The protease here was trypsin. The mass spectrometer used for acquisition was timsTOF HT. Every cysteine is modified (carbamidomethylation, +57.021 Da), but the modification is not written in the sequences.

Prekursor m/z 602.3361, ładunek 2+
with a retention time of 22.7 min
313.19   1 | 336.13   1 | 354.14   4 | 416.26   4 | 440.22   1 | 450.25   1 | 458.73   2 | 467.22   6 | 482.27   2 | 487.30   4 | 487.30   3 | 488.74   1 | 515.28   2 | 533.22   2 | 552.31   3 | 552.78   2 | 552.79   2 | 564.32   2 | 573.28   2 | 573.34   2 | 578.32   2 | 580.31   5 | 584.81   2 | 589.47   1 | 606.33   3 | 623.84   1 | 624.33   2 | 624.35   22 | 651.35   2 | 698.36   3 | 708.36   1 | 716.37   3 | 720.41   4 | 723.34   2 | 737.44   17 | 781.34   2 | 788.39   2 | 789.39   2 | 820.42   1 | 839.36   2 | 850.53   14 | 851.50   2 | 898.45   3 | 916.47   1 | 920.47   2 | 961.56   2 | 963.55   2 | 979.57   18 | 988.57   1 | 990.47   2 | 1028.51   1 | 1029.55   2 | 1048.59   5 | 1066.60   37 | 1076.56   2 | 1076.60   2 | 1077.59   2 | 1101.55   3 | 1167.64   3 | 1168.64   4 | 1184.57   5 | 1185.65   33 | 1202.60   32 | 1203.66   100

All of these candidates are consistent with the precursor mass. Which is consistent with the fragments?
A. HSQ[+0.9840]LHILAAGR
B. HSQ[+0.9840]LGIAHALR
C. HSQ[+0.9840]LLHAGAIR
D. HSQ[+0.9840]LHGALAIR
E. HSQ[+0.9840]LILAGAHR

C, which is HSQ[+0.9840]LLHAGAIR.

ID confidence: 99%
Fragment ions: int. AGAI 313.19, b3-H2O 336.13, b3 354.14, y4 416.26, b9++ 458.73, b4 467.22, y5 487.30, b10++ 515.28, b5 580.31, y6 624.35, y7-NH3 720.41, y7 737.44, y8 850.53, b9-H2O 898.45, b9 916.47, y9 979.57, b10 1029.55, y10-H2O 1048.59, y10 1066.60, precursor 1203.66